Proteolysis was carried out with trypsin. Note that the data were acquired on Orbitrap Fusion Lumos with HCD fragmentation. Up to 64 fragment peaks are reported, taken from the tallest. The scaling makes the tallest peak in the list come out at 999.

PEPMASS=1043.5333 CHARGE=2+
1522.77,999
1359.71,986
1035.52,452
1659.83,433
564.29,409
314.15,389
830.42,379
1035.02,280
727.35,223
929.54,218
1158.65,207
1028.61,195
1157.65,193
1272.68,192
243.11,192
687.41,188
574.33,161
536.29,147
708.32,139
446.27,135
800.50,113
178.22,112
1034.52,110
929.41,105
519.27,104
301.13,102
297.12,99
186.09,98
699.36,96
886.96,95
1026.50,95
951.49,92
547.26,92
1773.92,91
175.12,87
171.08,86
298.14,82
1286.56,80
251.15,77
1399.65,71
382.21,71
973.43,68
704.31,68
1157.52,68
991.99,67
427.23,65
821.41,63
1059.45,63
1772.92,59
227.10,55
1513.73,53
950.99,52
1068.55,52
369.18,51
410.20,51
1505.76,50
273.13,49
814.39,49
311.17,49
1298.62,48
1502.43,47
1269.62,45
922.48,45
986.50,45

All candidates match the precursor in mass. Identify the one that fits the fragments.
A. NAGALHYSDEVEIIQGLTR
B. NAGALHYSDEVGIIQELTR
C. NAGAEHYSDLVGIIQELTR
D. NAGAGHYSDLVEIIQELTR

Choice A, NAGALHYSDEVEIIQGLTR.

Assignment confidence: 99%
Ions assigned: {"175.12": "y1", "186.09": "b2", "243.11": "b3", "251.15": "int LH", "273.13": "int HY-CO", "297.12": "b4-NH3", "301.13": "int HY", "314.15": "b4", "410.20": "b5-NH3", "427.23": "b5", "446.27": "y4", "536.29": "a6", "547.26": "b6-NH3", "564.29": "b6", "574.33": "y5", "687.41": "y6", "699.36": "a7", "727.35": "b7", "800.50": "y7", "814.39": "b8", "821.41": "y14-H2O(2+)", "830.42": "y14(2+)", "886.96": "y15(2+)", "922.48": "y16(2+)", "929.41": "b9", "929.54": "y8", "950.99": "y17(2+)", "951.49": "y17(2+) 13C", "986.50": "y18(2+)", "1028.61": "y9", "1034.52": "prec-H2O(2+)", "1035.02": "prec-NH3(2+)", "1035.52": "prec-NH3(2+) 13C", "1157.52": "b11", "1157.65": "y10", "1158.65": "y10 13C", "1272.68": "y11", "1286.56": "b12", "1359.71": "y12", "1399.65": "b13", "1505.76": "y13-NH3", "1522.77": "y13", "1659.83": "y14", "1772.92": "y15", "1773.92": "y15 13C"}